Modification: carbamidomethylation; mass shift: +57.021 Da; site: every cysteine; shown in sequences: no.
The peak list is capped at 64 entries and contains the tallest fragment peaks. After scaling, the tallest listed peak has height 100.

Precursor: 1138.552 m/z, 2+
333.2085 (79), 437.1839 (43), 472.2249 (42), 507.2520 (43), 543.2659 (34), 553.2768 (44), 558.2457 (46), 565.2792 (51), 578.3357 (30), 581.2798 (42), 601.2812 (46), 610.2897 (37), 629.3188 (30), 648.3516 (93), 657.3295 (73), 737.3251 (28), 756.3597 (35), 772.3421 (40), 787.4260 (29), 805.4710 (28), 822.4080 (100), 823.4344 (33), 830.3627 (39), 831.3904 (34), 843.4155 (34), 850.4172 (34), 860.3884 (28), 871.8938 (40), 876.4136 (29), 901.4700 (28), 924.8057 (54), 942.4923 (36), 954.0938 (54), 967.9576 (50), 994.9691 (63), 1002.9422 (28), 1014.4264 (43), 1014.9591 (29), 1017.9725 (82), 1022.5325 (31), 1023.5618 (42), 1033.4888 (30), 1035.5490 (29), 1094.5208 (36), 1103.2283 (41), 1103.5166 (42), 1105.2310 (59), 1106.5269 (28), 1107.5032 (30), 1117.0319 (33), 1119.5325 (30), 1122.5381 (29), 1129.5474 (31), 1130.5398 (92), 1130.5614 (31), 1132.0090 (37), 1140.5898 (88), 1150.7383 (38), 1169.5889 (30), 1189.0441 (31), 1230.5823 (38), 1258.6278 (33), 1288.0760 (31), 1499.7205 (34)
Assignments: y3 = 333.2085 | y6 = 648.3516 | y8 = 822.4080 | y10 = 1022.5325 | y11 = 1169.5889 | y19²⁺ = 1017.9725 | b6 = 543.2659 | b7 = 657.3295 | b8 = 772.3421 | b11 = 1107.5032 | y21-NH3²⁺ = 1094.5208 | a7 = 629.3188 | parent-H2O²⁺ = 1129.5474
Potential peptides:
1) AVATEANN(+0.98)STFFSISSSDLVSK [0.55]
2) AVATEAN(+0.98)NSTFFSISSSDLVSK [0.20]

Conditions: The sample originates from Homo sapiens. Conditions of this sample: material: esophagogastric junction tissue. enzyme=trypsin. Mass spectrometer: autoflex.